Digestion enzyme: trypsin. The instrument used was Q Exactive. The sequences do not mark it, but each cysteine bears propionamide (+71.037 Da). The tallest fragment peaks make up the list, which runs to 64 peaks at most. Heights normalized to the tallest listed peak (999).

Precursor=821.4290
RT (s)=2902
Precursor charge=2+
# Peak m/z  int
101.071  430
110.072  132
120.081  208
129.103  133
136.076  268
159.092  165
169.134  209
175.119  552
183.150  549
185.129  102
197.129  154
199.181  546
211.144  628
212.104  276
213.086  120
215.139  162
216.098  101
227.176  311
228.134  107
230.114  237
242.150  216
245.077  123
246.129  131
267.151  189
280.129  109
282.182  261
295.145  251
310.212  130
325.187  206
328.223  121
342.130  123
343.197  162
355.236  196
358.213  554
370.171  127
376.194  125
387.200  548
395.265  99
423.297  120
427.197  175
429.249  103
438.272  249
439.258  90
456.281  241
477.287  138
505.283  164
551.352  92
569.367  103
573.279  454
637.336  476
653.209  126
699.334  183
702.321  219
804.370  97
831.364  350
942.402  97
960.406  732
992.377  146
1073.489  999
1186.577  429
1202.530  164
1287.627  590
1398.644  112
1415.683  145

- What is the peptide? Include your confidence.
  1) LLQTLIEEEWPDR [high]

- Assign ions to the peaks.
  y8 1073.489
y7 960.406
y10 1287.627
y1 175.119
y3 387.200
a2 199.181
y4 573.279
imm. Q 101.071
y9 1186.577
y6 831.364
b2 227.176
int(QT-H2O) 212.104
b4-H2O 438.272
b4 456.281
int(QT) 230.114
y5 702.321
int(LQ) 242.150
int(LQT-H2O) 325.187
b3 355.236
y11-H2O^2 699.334
imm. W 159.092
int(TL) 215.139
int(LQT) 343.197
int(TL-H2O) 197.129
y11 1415.683
int(TLI-H2O) 310.212
y3-NH3 370.171
int(TLI) 328.223
int(PD) 213.086
y11-NH3 1398.644
b5 569.367
y7-H2O 942.402
b5-H2O 551.352
b4-NH3 439.258

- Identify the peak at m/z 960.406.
  Identity of m/z 960.406: y7 - the last 7 residues (EEEWPDR), charge 1+.

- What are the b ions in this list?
  b2, b3, b4 and b5.